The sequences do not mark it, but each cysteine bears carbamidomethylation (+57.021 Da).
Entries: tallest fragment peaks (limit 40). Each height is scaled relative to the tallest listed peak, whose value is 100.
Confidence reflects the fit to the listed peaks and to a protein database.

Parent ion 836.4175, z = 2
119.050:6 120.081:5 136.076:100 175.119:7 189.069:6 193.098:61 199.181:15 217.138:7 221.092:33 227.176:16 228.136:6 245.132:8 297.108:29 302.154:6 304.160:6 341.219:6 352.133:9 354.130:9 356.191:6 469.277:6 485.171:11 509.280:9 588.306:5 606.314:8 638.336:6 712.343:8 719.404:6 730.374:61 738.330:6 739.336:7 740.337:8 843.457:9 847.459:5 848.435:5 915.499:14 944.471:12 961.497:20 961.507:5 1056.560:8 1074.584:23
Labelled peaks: y2 +YD 297.108; y3 +G 354.130; y4 +M 485.171; b2 +LL 227.176; b5 +YDT 606.314; b6 +L 719.404; b7 +Q 847.459; b8 +N 961.497; b9 +I 1074.584; b5-18 588.306; b8-17 944.471; a2 199.181; internal MG 189.069; internal GY-28 193.098; internal LM-28 217.138; internal GY 221.092; internal NI 228.136; internal LM 245.132; internal LMG 302.154; internal NIL 341.219; internal MGY 352.133; internal LQN 356.191; internal LQNI 469.277; Imm-Y 136.076
Rank 1: LLYDTLQNILMGYD, 0.99
Formula: C76H118N16O24S
Cleavages seen: 9 of 13
Protein's organism: Sordaria macrospora
Observed mass: 1670.820 Da
Specificity: one end was not made by the enzyme

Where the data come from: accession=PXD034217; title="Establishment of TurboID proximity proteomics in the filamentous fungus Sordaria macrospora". The sample under study is from Sordaria macrospora. Sample details: material: mycelium; medium: Sordaria Westergaard's medium with 50 nM biotin and 40 mg/L arginine; time: 4 days growth; treatment: biotin boost 10 µM, 30 min; extract: biotin affinity purification (Strep-Tactin). Digestion: trypsin. The instrument was Q Exactive HF. Where isotope peaks gave a fragment's charge, it was converted to its singly charged m/z.